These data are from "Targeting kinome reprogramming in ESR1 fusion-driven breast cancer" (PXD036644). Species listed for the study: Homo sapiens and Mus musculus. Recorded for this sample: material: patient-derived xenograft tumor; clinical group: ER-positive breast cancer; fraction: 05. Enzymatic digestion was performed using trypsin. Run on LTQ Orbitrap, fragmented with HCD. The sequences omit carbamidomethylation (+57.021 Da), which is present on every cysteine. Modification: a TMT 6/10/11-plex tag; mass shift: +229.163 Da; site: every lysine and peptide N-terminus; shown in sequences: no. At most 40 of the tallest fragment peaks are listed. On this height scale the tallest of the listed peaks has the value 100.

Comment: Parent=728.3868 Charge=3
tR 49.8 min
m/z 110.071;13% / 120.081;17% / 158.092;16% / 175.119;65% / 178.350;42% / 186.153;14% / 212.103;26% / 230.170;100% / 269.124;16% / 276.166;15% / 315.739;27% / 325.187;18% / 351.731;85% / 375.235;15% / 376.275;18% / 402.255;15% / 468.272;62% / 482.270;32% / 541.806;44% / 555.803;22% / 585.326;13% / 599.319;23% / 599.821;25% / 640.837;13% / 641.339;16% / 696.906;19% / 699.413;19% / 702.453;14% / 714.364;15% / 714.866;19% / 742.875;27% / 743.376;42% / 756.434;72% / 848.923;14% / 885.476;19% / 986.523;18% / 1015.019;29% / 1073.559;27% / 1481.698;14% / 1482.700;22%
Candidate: KDTCFSTEGPNLVTR (0.99)
Molecular formula: C88[13C]8H157N23[15N]2O30S
Monoisotopic mass: 2182.1458 Da
Matched intensity: 74%
Backbone bonds with an ion: 11 of 14
Termini: one end was not made by the enzyme
Residues the ladder does not order: K1-D2, P10-L12
Explained peaks:
ion	m/z
F immonium	120.081
y1-17	158.092
y1	175.119
int. PN	212.103
whole tag	230.170
int. GPN	269.124
y2	276.166
int. PNL	325.187
b2^2	351.731
y3	375.235
b3^2	402.255
b4^2	482.270
b5^2	555.803
b6^2	599.319
b6^2+i	599.821
b7-18^2	640.837
b7-18^2+i	641.339
y6	699.413
b2	702.453
b8^2	714.364
b8^2+i	714.866
b9^2	742.875
b9^2+i	743.376
y7	756.434
y8	885.476
y9	986.523
y10	1073.559
y13	1481.698
y13+i	1482.700